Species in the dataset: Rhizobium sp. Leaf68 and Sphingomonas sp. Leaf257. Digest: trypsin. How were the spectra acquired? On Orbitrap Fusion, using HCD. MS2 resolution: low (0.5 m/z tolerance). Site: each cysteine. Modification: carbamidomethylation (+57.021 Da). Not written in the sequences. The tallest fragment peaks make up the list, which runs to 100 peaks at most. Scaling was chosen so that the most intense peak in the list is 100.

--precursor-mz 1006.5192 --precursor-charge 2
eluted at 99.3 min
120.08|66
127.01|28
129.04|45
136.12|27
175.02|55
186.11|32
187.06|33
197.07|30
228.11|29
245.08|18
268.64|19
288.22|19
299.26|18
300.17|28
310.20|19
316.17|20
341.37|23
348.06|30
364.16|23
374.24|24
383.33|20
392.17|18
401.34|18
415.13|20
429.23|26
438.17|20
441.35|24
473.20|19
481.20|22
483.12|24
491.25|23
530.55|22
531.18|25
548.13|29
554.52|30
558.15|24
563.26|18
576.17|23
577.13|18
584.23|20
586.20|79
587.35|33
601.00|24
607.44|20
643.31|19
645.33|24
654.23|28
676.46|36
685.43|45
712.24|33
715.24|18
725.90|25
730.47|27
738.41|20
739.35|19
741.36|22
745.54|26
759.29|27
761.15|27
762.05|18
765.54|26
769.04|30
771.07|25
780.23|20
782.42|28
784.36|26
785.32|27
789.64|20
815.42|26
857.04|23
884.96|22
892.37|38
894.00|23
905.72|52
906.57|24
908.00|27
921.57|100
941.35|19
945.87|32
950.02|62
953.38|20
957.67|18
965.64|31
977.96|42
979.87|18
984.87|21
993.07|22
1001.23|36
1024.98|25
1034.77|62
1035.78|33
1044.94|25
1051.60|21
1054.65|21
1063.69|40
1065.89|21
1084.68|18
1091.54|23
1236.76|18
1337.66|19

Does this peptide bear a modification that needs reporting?
Negative.

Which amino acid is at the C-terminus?
Residue: arginine (R).

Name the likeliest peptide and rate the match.
LADEFVTAMIHVVGPQER
Reliability: confident
Alternative assignments: none

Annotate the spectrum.
120.08 = Imm-F, 175.02 = y1, 300.17 = b3, 401.34 = a4, 429.23 = b4, 576.17 = b5, 586.20 = y5, 587.35 = y5 M+1, 685.43 = y6, 784.36 = y7, 857.04 = y15++, 921.57 = y8, 950.02 = y17++, 1034.77 = y9, 1035.78 = y9 M+1, 1091.54 = b10, 1236.76 = y11, 1337.66 = y12

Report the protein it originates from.
PTS fructose transporter subunit IIA (NS258_09735, A0A147J3A6, Sphingomonas sanguinis), residues 12 to 29 (other genes whose proteins hold it: 1).